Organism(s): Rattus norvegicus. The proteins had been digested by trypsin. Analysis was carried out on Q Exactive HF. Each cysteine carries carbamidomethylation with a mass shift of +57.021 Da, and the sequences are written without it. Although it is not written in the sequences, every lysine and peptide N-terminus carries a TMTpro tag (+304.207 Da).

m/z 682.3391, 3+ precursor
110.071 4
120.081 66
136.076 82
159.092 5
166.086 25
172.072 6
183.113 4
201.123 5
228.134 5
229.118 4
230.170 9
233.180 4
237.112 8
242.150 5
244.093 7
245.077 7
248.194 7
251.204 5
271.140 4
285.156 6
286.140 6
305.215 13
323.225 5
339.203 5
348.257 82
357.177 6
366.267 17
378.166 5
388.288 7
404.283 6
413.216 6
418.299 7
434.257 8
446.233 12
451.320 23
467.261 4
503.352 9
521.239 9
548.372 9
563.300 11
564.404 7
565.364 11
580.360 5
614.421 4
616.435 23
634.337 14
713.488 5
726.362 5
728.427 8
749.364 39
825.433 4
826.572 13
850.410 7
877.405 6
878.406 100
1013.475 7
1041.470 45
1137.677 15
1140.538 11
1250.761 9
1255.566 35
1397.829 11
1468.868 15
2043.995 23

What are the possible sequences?
* EEADEYVDIGALNGVF, probability 99%

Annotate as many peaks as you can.
166.086 = y1, 434.257 = b1, 563.300 = b2, 634.337 = b3, 749.364 = b4, 878.406 = b5, 1041.470 = b6, 1140.538 = b7, 1255.566 = b8, 850.410 = a5, 1013.475 = a6, 172.072 = int(NG), 201.123 = int(DI-CO), 228.134 = int(LN), 229.118 = int(DI), 242.150 = int(IGA), 245.077 = int(DE), 271.140 = int(NGV), 285.156 = int(LNG), 286.140 = int(DIG), 357.177 = int(DIGA), 378.166 = int(YVD), 120.081 = F immonium, 136.076 = Y immonium, 305.215 = cleaved tag

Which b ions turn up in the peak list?
b1, b2, b3, b4, b5, b6, b7 and b8.

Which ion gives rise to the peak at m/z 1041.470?
The peak at m/z 1041.470 is b6: the first 6 residues (EEADEY), charge 1+.

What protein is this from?
ATP-citrate synthase (Acly, P16638), residues 1045 to 1060.

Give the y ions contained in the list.
y1.